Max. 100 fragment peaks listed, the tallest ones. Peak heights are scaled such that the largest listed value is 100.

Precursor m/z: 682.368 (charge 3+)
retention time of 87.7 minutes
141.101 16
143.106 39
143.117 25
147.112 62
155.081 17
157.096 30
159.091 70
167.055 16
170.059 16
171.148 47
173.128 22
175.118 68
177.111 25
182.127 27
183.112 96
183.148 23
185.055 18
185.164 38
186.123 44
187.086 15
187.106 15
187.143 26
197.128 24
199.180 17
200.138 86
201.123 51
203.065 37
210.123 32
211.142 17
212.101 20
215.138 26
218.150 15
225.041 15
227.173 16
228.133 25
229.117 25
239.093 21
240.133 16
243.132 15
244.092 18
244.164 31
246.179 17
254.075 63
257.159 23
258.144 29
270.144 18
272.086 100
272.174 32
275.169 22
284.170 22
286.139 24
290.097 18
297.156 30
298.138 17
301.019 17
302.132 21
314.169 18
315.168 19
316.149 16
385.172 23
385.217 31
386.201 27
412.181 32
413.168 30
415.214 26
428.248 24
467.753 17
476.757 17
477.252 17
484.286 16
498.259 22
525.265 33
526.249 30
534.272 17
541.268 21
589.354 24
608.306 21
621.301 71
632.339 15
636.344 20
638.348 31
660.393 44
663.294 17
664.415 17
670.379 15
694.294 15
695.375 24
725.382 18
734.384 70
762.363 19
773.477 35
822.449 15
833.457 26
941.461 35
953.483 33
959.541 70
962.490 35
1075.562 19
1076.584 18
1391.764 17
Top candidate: QVSDILGKEIEVLSMQQK (high)
Calculated mass: 2044.0874 Da | Matched intensity: 34% | Cleavages seen: 11 of 17 | Taxon: Nitrospira moscoviensis | Order not shown by the fragments: Q1-V2, D4-L6, G7-E9, M15-Q16
Annotated peaks:
  147.11 y1
  200.14 a2
  210.12 b2-18
  228.13 b2
  257.16 y2-18
  258.14 y2-17
  275.17 y2
  297.16 b3-18
  298.14 b3-17
  302.13 VSD internal
  315.17 b3
  316.15 SDI internal
  385.22 y3-18
  386.20 y3-17
  412.18 b4-18
  413.17 b4-17
  415.21 VSDI internal
  428.25 LGKE internal
  476.76 b9-18(2+)
  477.25 b9-17(2+)
  525.27 b5-18
  526.25 b5-17
  534.27 y4
  621.30 y5
  638.35 b6-18
  695.38 y12(2+)
  734.38 y6
  833.46 y7
  953.48 b9-17
  962.49 y8
  1075.56 y9

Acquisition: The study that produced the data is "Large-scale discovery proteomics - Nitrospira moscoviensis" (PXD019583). Organism of origin: Nitrospira moscoviensis. Conditions of this sample: run type: fraction series; strain: M-1; genome: NZ_CP011801.1; material: cells; medium: NOB mineral salts medium with nitrite; setting: membrane bioreactor, steady state; extract: soluble protein fraction, high pH reversed-phase fractionated; fraction: high pH fraction 6. Digestion: trypsin. These spectra were measured on Q Exactive.